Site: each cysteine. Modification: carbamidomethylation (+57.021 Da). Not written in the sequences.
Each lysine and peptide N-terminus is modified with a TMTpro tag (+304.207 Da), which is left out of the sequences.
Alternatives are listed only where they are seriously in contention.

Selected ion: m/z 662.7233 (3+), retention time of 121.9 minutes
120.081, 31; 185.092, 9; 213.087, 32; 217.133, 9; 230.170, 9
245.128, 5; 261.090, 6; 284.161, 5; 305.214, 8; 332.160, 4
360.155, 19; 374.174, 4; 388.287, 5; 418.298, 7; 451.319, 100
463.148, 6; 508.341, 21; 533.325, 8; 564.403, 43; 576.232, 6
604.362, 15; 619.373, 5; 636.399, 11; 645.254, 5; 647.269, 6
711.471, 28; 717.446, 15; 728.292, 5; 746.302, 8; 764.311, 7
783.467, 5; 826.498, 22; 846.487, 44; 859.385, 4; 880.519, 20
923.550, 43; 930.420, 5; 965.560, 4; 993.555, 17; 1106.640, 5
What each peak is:
451.319 y1 +K
508.341 y2 +G
636.399 y3 +Q
783.467 y4 +F
880.519 y5 +P
418.298 b1 +I
533.325 b2 +D
604.362 b3 +A
717.446 b4 +L
846.487 b5 +E
993.555 b6 +F
1106.640 b7 +L
619.373 y3-NH3
965.560 a6
217.133 internal PF-CO
245.128 internal PF
120.081 immonium F
305.214 cleaved tag
ID: IDALEFLPFQGK (prob. 99%)
Modified residues: only the fixed ones
Chemical formula: C82[13C]14H150N16[15N]4O24
Precursor error: -0.1 ppm
Matched intensity: 54%
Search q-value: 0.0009
From protein: tRNA (guanine(10)-N(2))-methyltransferase TRMT11 (Trmt11, Q9CWH5)
Residues: 128-139
Protein's organism: Mus musculus
Measured neutral mass: 1985.148 Da
Residues the ladder does not order: none

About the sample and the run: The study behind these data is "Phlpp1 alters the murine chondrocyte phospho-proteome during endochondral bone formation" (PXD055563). Species of origin: Mus musculus. Sample conditions: material: chondrocytes; extract: total protein (unenriched); fraction: 03. Digestion: trypsin. The peptides were measured on Orbitrap Fusion Lumos.